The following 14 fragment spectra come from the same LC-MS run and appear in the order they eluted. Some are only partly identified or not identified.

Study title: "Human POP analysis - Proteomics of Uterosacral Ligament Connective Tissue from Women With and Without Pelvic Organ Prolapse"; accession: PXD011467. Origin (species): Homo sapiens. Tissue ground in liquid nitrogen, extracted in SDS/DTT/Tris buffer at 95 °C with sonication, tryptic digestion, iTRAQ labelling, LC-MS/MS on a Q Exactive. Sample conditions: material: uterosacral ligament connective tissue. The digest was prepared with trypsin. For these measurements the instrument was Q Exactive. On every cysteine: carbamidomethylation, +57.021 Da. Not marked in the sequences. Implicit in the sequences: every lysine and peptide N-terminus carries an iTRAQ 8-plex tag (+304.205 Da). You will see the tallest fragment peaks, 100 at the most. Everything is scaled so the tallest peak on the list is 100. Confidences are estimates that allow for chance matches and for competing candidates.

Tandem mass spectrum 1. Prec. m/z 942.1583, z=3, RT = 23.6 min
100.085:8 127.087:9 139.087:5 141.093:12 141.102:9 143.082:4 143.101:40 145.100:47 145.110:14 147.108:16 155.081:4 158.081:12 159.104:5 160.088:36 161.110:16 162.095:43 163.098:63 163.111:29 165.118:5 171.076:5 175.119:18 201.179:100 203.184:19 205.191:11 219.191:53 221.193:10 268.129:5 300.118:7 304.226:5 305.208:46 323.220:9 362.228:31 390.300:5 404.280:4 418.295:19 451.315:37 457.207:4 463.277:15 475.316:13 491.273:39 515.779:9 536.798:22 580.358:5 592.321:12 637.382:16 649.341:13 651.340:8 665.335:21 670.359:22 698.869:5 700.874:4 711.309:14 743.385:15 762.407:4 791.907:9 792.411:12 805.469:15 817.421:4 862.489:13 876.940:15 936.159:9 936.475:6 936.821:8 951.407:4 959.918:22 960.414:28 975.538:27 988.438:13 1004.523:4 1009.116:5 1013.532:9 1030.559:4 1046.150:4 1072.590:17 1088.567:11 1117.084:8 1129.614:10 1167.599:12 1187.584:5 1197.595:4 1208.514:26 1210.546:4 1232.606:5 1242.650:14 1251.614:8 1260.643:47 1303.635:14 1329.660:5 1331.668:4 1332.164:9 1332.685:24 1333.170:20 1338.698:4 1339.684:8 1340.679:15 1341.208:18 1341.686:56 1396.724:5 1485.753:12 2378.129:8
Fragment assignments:
451.315	y1 +K
580.358	y2 +E
637.382	y3 +G
805.469	y5 +PA
862.489	y6 +G
975.538	y7 +P(+15.99)
1072.590	y8 +P
536.798	y8 2+
1129.614	y9 +G
1242.650	y10 +P(+15.99)
670.359	y11 2+ +P
1396.724	y12 +G
698.869	y12 2+
1004.523	y18 2+
1088.567	y20 2+ +PA
1117.084	y21 2+ +G
1167.599	y22 2+ +T
362.228	b1 +G
491.273	b2 +E
592.321	b3 +T
649.341	b4 +G
817.421	b6 +PA
1030.559	b8 +GR
515.779	b8 2+
1329.660	b11 +P(+15.99)GE
665.335	b11 2+
1485.753	b13 +VG
743.385	b13 2+
791.907	b14 2+ +P
876.940	b16 2+ +P(+15.99)G
1187.584	b23 2+
1013.532	b8-NH3
463.277	a2
936.159	p-H2O 3+
936.475	p-NH3 3+
268.129	int. GPP(+15.99)
300.118	int. P(+15.99)GE
792.411	b14 2+ iso1
Call: GETGPAGRP(+15.99)GEVGPP(+15.99)GPP(+15.99)GPAGEK (moderate, 70%)

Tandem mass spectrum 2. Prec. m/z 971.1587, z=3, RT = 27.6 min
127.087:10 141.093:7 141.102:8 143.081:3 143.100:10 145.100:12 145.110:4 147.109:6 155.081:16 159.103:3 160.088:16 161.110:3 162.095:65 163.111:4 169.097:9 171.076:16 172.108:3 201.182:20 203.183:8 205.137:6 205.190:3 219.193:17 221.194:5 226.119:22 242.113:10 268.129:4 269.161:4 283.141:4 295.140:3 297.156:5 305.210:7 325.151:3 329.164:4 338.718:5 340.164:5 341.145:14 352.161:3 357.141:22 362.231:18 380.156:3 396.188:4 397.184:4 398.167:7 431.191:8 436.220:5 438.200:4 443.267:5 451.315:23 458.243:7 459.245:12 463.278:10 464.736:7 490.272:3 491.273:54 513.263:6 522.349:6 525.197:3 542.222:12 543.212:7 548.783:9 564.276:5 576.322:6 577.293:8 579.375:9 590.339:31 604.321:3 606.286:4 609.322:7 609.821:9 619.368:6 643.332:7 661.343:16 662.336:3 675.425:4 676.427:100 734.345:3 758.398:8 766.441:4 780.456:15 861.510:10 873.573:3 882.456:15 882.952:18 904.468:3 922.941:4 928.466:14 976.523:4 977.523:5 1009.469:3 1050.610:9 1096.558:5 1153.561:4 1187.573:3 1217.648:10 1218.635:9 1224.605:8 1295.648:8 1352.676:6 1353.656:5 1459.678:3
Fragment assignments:
451.315	y1 +K
579.375	y2 +Q
882.456	b5
491.273	b6 2+ +V
1096.558	b7 +D
548.783	b7 2+
1153.561	b8 +G
577.293	b8 2+
305.210	intact tag
Call: HPDVEVDGFSELRWDDQQK picked at isotope +3 (very low, 30%)

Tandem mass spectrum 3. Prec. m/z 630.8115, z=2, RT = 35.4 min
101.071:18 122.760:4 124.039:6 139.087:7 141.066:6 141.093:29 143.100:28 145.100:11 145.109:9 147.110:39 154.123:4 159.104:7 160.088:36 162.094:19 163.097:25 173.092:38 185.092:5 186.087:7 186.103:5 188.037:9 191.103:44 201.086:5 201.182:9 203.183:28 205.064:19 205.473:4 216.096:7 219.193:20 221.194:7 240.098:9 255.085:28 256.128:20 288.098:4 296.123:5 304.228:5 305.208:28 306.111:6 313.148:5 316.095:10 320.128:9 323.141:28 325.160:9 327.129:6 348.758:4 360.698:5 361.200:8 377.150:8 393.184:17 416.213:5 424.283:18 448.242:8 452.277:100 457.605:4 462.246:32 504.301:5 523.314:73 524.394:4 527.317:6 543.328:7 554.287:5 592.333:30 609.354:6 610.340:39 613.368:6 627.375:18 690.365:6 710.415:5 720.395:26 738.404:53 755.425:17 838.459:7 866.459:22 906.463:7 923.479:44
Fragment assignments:
191.103	y2 +TA
452.277	b1 +F
523.314	b2 +A
610.340	b3 +S
738.404	b4 +Q
866.459	b5 +Q
923.479	b6 +G
173.092	y2-H2O
320.128	y3-H2O
377.150	y4-H2O
592.333	b3-H2O
720.395	b4-H2O
906.463	b6-NH3
424.283	a1
838.459	a5
186.087	int. QG
216.096	int. SQ
288.098	int. GM(+15.99)T-H2O
306.111	int. GM(+15.99)T
101.071	imm Q
305.208	intact tag
Call: FASQQGM(+15.99)TA (very high, 99%)

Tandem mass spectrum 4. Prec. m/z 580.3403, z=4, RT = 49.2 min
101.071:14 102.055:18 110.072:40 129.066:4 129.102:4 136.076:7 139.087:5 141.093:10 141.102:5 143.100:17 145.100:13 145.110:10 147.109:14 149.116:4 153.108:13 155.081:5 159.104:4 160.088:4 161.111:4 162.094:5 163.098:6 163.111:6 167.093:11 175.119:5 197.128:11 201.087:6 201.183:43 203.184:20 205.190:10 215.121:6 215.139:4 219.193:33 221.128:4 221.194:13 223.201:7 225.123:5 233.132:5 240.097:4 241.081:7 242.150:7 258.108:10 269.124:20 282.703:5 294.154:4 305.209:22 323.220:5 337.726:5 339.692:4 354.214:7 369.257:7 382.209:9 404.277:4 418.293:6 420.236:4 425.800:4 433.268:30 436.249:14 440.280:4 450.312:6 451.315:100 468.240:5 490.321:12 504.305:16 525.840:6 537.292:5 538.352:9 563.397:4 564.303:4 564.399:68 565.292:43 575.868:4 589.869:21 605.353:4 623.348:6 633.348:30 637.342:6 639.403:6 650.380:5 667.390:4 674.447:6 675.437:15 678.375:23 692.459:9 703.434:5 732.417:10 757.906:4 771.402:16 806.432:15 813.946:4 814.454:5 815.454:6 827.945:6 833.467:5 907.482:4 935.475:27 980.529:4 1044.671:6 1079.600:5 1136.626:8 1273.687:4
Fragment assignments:
451.315	y1 +K
564.399	y2 +I
282.703	y2 2+
1044.671	y7
605.353	y14 3+
433.268	b1 +Q
504.305	b2 +A
633.348	b3 +E
732.417	b4 +V
833.467	b5 +T
980.529	b6 +F
1079.600	b7 +V
1136.626	b8 +G
1273.687	b9 +H
637.342	b9 2+
771.402	b12 2+ +PGN
827.945	b13 2+ +L
815.454	b5-H2O
269.124	int. PGN
294.154	int. VGH
382.209	int. PGNL
101.071	imm Q
102.055	imm E
110.072	imm H
305.209	intact tag
Call: QAEVTFVGHPGNLVIK picked at isotope +1 (very high, 99%)

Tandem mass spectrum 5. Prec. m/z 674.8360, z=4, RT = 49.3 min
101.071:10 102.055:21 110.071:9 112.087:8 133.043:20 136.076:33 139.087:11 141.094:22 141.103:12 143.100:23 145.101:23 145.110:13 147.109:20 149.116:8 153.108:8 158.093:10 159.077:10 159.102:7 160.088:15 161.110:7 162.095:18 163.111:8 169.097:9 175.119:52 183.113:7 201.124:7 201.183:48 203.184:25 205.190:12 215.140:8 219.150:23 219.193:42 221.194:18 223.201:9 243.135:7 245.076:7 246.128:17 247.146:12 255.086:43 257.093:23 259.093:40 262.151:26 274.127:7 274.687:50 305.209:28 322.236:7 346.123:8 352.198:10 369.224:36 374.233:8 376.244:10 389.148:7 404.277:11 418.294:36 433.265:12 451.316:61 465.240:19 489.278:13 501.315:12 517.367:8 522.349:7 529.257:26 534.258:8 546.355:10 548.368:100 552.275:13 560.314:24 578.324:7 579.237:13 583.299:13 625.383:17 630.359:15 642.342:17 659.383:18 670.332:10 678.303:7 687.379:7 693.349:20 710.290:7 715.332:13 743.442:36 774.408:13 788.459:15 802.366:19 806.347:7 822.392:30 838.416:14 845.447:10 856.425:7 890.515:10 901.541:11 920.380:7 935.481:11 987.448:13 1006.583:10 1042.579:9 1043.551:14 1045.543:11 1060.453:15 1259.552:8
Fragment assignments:
451.316	y1 +K
548.368	y2 +P
274.687	y2 2+
465.240	b1 +C
552.275	b2 +S
715.332	b3 +Y
1060.453	b6 +TED
1259.552	b8 +AQ
534.258	b2-H2O
101.071	imm Q
102.055	imm E
133.043	imm C(cam)
136.076	imm Y
305.209	intact tag
Call: CSYTEDAQCIDGTIEVPK picked at isotope +2 (high, 85%)

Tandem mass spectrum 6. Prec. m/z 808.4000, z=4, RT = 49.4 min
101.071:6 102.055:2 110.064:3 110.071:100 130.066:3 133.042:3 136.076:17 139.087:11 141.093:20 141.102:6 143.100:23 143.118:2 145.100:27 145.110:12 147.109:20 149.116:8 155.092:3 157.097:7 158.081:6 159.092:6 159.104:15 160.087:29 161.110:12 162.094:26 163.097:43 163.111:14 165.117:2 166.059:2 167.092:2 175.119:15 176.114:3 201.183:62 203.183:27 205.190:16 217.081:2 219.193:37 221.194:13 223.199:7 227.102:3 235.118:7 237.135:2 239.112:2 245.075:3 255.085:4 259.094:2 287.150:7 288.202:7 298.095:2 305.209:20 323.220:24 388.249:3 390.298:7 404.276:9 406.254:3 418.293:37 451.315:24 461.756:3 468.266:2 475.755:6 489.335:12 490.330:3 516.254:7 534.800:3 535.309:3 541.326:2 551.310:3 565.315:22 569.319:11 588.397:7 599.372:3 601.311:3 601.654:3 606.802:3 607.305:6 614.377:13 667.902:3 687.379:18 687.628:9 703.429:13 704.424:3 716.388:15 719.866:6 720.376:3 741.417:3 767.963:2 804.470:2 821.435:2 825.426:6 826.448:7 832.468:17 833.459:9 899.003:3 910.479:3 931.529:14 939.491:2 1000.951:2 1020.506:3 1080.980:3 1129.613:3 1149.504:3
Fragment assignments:
451.315	y1 +K
614.377	y2 +Y
826.448	y4 +PD
1129.613	y6 +FR
565.315	y6 2+
719.866	y9 2+ +GHD
418.293	b1 +I
489.335	b2 +A
588.397	b3 +V
703.429	b4 +D
832.468	b5 +E
931.529	b6 +V
534.800	b7 2+ +H
390.298	a1
804.470	a5
516.254	int. DFRP
101.071	imm Q
102.055	imm E
110.071	imm H
133.042	imm C(cam)
136.076	imm Y
159.092	imm W
305.209	intact tag
Call: IAVDEVHCCSQWGHDFRPDYK picked at isotope +3 (moderate, 80%) / IAVDEVHCCSQ(+0.98)WGHDFRPDYK picked at isotope +2 (very low, 20%)
Either deamidation, or the instrument picked a heavier isotope.

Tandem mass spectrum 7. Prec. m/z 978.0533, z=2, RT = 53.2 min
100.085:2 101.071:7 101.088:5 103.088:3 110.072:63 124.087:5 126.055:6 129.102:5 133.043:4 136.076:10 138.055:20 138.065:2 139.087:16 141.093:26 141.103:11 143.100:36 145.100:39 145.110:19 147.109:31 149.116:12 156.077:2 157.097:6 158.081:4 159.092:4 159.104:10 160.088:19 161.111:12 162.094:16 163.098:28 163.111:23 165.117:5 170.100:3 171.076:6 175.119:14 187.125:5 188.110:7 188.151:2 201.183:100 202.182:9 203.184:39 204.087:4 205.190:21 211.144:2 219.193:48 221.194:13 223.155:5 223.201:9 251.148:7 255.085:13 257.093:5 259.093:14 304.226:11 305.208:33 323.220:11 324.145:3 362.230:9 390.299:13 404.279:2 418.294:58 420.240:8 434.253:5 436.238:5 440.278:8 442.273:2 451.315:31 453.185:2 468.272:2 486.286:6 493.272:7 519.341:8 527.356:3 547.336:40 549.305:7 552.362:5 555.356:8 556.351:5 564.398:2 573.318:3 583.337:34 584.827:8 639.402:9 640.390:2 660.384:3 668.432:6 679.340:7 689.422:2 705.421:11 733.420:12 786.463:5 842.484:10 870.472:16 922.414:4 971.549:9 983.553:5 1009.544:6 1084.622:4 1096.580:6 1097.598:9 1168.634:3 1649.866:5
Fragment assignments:
451.315	y1 +K
552.362	y2 +T
786.463	y4 +FS
971.549	y6 +NA
1084.622	y7 +L
418.294	b1 +I
547.336	b2 +E
733.420	b3 +W
870.472	b4 +H
983.553	b5 +L
1097.598	b6 +N
549.305	b6 2+
1168.634	b7 +A
584.827	b7 2+
390.299	a1
519.341	a2
705.421	a3
453.185	int. EWH
110.072	imm H
159.092	imm W
305.208	intact tag
Call: IEWHLNAFSTK picked at isotope +1 (very high, 99%)

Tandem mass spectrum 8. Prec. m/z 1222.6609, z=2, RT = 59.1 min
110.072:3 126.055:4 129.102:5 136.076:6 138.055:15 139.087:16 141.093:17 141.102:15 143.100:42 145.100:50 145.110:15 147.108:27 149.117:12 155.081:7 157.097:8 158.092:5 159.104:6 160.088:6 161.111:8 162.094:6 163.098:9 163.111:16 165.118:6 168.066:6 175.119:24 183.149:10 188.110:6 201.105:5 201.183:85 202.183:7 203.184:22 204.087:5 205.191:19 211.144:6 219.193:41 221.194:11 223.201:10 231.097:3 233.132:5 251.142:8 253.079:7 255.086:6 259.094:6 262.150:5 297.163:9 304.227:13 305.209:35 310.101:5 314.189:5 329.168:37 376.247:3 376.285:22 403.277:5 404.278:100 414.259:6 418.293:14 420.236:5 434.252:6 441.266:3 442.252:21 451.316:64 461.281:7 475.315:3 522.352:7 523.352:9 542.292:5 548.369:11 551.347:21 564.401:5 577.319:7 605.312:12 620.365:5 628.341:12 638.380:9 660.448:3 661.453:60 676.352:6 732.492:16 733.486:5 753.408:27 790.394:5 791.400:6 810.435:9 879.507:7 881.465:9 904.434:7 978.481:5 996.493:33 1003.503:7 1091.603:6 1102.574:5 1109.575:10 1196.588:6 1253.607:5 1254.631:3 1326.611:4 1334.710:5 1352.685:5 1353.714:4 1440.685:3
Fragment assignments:
451.316	y1 +K
564.401	y2 +L
661.453	y3 +P
732.492	y4 +A
404.278	b1 +V
551.347	b2 +F
638.380	b3 +S
753.408	b4 +N(+0.98)
810.435	b5 +G
881.465	b6 +A
996.493	b7 +D
1109.575	b8 +L
1352.685	b11 +SGV
620.365	b3-H2O
978.481	b7-H2O
376.285	a1
523.352	a2
305.209	intact tag
Call: VFSN(+0.98)GADLSGVTEEAPLK picked at isotope +1 (moderate, 65%)

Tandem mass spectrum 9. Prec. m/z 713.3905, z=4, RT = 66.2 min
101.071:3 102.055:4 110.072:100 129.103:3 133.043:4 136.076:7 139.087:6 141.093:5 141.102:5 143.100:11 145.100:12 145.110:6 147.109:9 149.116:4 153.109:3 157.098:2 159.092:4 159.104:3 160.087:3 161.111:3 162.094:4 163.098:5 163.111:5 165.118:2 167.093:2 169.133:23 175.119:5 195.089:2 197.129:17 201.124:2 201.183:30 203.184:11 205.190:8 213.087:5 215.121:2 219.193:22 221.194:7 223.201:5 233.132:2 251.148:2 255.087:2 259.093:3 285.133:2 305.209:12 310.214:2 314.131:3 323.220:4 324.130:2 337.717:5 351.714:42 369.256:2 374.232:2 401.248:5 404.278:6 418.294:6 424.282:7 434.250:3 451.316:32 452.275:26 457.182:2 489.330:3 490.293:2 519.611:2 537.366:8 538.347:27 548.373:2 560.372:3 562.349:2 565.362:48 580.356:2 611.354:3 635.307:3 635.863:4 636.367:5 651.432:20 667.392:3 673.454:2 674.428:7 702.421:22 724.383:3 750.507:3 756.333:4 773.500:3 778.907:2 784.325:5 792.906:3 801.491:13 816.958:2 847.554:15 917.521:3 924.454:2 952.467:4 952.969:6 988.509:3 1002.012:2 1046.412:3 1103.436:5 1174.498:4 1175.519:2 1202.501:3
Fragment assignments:
451.316	y1 +K
538.347	y2 +S
651.432	y3 +I
750.507	y4 +V
847.554	y5 +P
424.282	y5 2+
452.275	b1 +F
565.362	b2 +L
702.421	b3 +H
351.714	b3 2+
801.491	b4 +V
401.248	b4 2+
724.383	b10 2+
792.906	b11 2+ +H
952.467	b14 2+ +FDG
635.307	b14 3+
1002.012	b15 2+ +V
537.366	a2
674.428	a3
773.500	a4
129.103	int. GV-CO
157.098	int. GV
167.093	int. GH-CO
169.133	int. VP-CO
195.089	int. GH
197.129	int. VP
201.124	int. IS
213.087	int. PD
251.148	int. LH
285.133	int. HF
310.214	int. PVI
314.131	int. PDT
324.130	int. EGH
457.182	int. GHFD
102.055	imm E
110.072	imm H
305.209	intact tag
952.969	b14 2+ iso1
Call: FLHVPDTFEGHFDGVPVISK picked at isotope +1 (very high, 99%)

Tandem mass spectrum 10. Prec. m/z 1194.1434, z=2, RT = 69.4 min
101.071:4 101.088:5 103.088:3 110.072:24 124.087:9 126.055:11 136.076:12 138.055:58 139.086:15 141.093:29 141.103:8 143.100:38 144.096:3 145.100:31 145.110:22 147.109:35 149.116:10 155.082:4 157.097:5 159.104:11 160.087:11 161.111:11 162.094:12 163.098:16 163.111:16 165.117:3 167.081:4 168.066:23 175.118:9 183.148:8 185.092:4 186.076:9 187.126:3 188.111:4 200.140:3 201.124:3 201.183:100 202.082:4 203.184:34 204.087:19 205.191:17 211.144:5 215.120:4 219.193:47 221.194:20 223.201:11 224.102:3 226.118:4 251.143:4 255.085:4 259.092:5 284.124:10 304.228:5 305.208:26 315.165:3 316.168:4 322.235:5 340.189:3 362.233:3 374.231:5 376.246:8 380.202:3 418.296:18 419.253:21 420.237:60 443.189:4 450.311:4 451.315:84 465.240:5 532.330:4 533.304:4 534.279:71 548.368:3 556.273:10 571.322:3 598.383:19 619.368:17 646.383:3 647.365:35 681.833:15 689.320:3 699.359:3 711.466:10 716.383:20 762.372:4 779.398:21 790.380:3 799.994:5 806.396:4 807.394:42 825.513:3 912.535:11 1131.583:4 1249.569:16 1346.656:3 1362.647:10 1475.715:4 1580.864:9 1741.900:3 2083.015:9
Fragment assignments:
451.315	y1 +K
598.383	y2 +F
711.466	y3 +L
825.513	y4 +N
912.535	y5 +S
1580.864	y12
419.253	b1 +N
534.279	b2 +N(+0.98)
647.365	b3 +L
807.394	b4 +C
1249.569	b9
1362.647	b10 +I
619.368	a3
779.398	a4
315.165	int. SNI
443.189	int. PSGSN
556.273	int. PSGSNI
305.208	intact tag
Call: NN(+0.98)LCPSGSNIISNLFK (moderate, 65%) / N(+0.98)NLCPSGSNIISNLFK (very low, 35%)
Positional isomers that this scan does not fully resolve.

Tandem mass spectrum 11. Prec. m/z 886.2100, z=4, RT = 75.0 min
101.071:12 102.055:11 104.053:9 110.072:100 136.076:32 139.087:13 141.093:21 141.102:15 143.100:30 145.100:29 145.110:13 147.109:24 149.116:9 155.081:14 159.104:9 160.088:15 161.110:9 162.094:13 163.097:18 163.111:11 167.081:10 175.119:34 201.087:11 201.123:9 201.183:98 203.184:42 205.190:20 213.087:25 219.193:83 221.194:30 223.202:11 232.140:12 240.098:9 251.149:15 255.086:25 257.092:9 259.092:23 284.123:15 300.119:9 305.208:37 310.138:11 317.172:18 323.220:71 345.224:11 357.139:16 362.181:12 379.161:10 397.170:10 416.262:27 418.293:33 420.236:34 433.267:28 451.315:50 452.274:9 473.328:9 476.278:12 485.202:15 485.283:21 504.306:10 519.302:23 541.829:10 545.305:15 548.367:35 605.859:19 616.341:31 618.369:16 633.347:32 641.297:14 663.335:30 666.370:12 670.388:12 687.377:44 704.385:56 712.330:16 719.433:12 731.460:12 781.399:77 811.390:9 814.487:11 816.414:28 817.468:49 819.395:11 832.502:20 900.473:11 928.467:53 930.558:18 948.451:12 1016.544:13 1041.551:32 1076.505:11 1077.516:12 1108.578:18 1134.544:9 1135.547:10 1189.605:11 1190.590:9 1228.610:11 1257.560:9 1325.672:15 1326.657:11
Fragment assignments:
175.119	y1 +R
345.224	y3 +GI
416.262	y4 +A
545.305	y5 +E
616.341	y6 +A
687.377	y7 +A
816.414	y8 +E
1016.544	y10 +SL
1228.610	y12 +PD
1325.672	y13 +P
663.335	y13 2+
433.267	b1 +Q
504.306	b2 +A
633.347	b3 +E
704.385	b4 +A
817.468	b5 +I
930.558	b6 +L
1108.578	b17 2+
300.119	int. PDS
310.138	int. PPD
397.170	int. PPDS
101.071	imm Q
102.055	imm E
110.072	imm H
136.076	imm Y
Call: QAEAILSNQEYTLAHLEPPDSLEAAEAGIR picked at isotope +1 (very high, 98%)

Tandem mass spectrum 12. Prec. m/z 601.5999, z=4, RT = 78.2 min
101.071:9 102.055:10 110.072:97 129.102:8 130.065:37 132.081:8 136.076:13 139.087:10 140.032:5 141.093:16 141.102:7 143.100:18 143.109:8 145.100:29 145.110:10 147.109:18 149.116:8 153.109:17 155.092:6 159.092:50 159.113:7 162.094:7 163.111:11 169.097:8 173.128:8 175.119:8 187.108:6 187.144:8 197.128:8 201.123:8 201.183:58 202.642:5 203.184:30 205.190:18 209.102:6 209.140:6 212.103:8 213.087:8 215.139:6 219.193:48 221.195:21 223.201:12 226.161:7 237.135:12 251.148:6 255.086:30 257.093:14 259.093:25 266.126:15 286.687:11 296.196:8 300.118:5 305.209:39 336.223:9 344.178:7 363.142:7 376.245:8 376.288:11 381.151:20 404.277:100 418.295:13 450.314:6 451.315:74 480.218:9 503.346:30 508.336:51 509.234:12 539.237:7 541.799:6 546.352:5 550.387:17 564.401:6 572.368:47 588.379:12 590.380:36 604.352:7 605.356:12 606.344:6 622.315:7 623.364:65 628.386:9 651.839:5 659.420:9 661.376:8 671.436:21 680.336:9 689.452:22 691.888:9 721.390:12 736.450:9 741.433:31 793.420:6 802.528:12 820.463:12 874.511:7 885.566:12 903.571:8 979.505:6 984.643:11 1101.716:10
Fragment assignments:
451.315	y1 +K
226.161	y1 2+
508.336	y2 +G
623.364	y3 +N(+0.98)
736.450	y4 +L
651.839	y8 2+
404.277	b1 +V
503.346	b2 +V
590.380	b3 +S
689.452	b4 +V
802.528	b5 +L
903.571	b6 +T
1101.716	b8 +VV
741.433	b11 2+ +HQD
605.356	y3-H2O
606.344	y3-NH3
572.368	b3-H2O
671.436	b4-H2O
885.566	b6-H2O
984.643	b7-H2O
376.288	a1
159.113	int. VS-CO
169.097	int. VS-H2O
173.128	int. TV-CO
187.108	int. VS
187.144	int. LT-CO
197.128	int. LT-H2O
201.123	int. TV
209.140	int. VH-CO
215.139	int. LT
237.135	int. VH
266.126	int. HQ
381.151	int. HQD
480.218	int. VHQD
101.071	imm Q
110.072	imm H
159.092	imm W
305.209	intact tag
Call: VVSVLTVVHQDWLN(+0.98)GK (very high, 99%)

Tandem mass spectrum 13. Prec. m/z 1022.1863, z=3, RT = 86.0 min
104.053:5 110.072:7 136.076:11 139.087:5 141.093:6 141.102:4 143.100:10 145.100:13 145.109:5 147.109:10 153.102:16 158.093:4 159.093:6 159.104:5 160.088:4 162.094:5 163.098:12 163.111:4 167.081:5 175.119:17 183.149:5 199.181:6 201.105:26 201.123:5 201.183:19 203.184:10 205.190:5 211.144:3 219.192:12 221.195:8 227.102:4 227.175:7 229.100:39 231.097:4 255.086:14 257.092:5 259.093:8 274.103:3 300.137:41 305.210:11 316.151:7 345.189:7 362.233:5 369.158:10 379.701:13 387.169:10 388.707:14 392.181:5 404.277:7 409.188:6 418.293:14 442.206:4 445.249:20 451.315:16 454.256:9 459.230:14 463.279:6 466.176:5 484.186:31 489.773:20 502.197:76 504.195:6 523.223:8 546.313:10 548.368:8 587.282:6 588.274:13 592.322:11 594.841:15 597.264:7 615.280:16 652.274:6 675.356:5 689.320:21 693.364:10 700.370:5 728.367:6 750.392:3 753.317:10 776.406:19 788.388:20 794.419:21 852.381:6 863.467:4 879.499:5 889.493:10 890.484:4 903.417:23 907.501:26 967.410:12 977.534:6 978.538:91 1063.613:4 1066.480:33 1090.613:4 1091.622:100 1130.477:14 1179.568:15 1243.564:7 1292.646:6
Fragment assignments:
175.119	y1 +R
409.188	y3 +SM(+15.99)
523.223	y4 +N
652.274	y5 +E
753.317	y6 +T
852.381	y7 +V
967.410	y8 +D
1130.477	y9 +Y
1243.564	y10 +L
362.233	b1 +G
463.279	b2 +T
592.322	b3 +E
693.364	b4 +T
794.419	b5 +T
907.501	b6 +L
978.538	b7 +A
1091.622	b8 +L
158.093	y1-NH3
345.189	y3-CH4SO
459.230	y4-CH4SO
588.274	y5-CH4SO
689.320	y6-CH4SO
788.388	y7-CH4SO
903.417	y8-CH4SO
1066.480	y9-CH4SO
1179.568	y10-CH4SO
1292.646	y11-CH4SO
675.356	b4-H2O
776.406	b5-H2O
889.493	b6-H2O
274.103	int. ASD
300.137	int. PMA
316.151	int. SDL
387.169	int. PMAS
392.181	int. LYD
502.197	int. PMASD
615.280	int. PMASDL
104.053	imm M
136.076	imm Y
305.210	intact tag
Call: GTETTLALPMASDLLLYDVTENSM(+15.99)R picked at isotope +3 (very high, 99%)

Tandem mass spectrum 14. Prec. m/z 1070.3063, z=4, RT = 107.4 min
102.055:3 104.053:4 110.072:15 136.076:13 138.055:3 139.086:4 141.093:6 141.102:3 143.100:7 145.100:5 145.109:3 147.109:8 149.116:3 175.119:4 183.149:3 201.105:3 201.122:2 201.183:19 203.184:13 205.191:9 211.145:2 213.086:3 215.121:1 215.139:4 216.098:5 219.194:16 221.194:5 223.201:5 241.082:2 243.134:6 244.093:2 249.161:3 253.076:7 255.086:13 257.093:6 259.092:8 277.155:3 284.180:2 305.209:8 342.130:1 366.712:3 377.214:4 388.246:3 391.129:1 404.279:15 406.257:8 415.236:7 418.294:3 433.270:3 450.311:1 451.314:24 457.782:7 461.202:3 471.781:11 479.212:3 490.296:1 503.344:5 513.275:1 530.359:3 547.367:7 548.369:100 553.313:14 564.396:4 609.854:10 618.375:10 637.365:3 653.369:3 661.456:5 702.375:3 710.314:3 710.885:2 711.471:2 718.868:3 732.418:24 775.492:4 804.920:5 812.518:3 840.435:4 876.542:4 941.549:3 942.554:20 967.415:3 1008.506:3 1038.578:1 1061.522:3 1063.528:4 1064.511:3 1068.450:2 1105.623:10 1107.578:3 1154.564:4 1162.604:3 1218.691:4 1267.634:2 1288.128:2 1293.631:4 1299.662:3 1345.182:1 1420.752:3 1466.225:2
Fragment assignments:
451.314	y1 +K
548.369	y2 +P
661.456	y3 +I
775.492	y4 +N
388.246	y4 2+
876.542	y5 +T
1299.662	y21 2+
404.279	b1 +V
503.344	b2 +V
618.375	b3 +D
732.418	b4 +N
942.554	b6 +PI
1105.623	b7 +Y
1218.691	b8 +L
1420.752	b10 +SD
1288.128	b22 2+
1466.225	b25 2+ +LQD
530.359	y2-H2O
183.149	int. PI-CO
201.122	int. LS
211.145	int. PI
215.139	int. LT
216.098	int. TN
241.082	int. EE-H2O
243.134	int. EL
244.093	int. QD
249.161	int. IY-CO
259.092	int. EE
277.155	int. IY
391.129	int. SDMG
479.212	int. YLSD
102.055	imm E
104.053	imm M
110.072	imm H
136.076	imm Y
305.209	intact tag
Call: VVDNPIYLSDMGAALTGAESHELQDVLEETNIPK picked at isotope +1 (high, 90%)